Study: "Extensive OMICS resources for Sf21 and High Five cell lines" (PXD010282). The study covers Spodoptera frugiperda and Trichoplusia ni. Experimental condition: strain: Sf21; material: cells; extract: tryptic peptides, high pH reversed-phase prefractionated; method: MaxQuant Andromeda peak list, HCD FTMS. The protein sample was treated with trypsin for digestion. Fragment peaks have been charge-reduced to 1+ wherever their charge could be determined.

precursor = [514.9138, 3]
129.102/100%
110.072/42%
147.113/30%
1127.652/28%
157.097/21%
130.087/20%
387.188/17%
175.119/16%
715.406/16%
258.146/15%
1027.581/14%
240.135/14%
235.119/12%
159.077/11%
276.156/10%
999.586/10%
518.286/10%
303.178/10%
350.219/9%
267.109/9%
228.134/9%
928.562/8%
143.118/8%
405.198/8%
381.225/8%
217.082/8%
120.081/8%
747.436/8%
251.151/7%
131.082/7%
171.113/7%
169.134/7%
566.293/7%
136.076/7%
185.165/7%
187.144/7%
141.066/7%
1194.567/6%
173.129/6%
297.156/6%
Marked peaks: Imm-H at 110.072 | y1-H2O at 129.102 | y1-NH3 at 130.087 | y1 at 147.113 | a2 at 185.165 | b4++ at 240.135 | y2-H2O at 258.146 | y2 at 276.156 | b3 at 350.219 | y3-H2O at 387.188 | y3 at 405.198 | y4 at 518.286 | b5 at 566.293
Proposed peptides: {"VLHESEDNTIEEK": "99%"}
Molecular formula: C64H103N17O27; Theoretical neutral mass: 1541.7209 Da; Precursor mass error: -0.9 ppm; Bond coverage: 7 of 12; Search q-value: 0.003